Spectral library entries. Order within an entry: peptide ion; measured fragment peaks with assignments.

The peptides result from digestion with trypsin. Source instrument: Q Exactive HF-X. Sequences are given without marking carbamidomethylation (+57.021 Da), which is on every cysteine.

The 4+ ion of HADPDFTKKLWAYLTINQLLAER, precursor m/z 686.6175
[
110.071 (46) <imm. H>
120.081 (36) <imm. F>
129.102 (32)
130.065 (10)
136.076 (35) <imm. Y>
147.113 (13)
159.091 (19) <imm. W>
169.133 (51)
175.119 (30) <y1>
181.108 (14) <a2>
185.165 (23)
187.144 (18)
197.128 (32)
209.103 (50) <b2>
243.108 (15) <internal NQ>
306.119 (25) <b3-H2O>
324.130 (62) <b3>
375.198 (39) <y3>
488.282 (72) <y4>
515.933 (14)
536.209 (24) <b5>
601.366 (58) <y5>
607.335 (14)
607.837 (37)
683.278 (13) <b6>
729.425 (33) <y6>
787.392 (16) <b13++>
826.441 (20) <y7-NH3>
831.464 (15)
843.467 (100) <y7>
854.436 (15)
885.453 (14) <b15-H2O++>
894.460 (14) <b15++>
894.961 (21) <b15++ isotope>
956.553 (22) <y8>
1016.541 (13)
1017.542 (46)
1018.546 (58)
1057.600 (28) <y9>
1117.613 (12)
]
Confidence: almost certain, 99%

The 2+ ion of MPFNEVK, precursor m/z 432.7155
[
101.071 (7)
102.055 (10) <imm. E>
104.053 (79) <imm. M>
110.071 (7)
120.081 (27) <imm. F>
129.102 (78) <y1-H2O>
130.086 (37) <y1-NH3>
136.075 (31)
143.117 (22)
147.112 (67) <y1>
171.112 (17)
175.118 (29)
186.123 (9)
187.107 (9)
201.105 (18) <a2>
201.122 (8)
204.134 (33)
217.133 (13) <internal PF-CO>
226.118 (9)
229.100 (10) <b2>
229.129 (18)
244.092 (9) <internal NE>
244.128 (12)
245.128 (10) <internal PF>
246.180 (21) <y2>
262.139 (100)
286.140 (8)
335.173 (14)
343.160 (8) <internal NEV>
359.170 (12) <internal PFN>
367.196 (59) <y6++>
391.161 (12) <internal FNE>
415.228 (7)
460.218 (7)
488.212 (36) <internal PFNE>
489.267 (21) <y4>
527.286 (7)
587.280 (12) <internal PFNEV>
636.333 (42) <y5>
733.386 (65) <y6>
]
Confidence: highly likely, 90%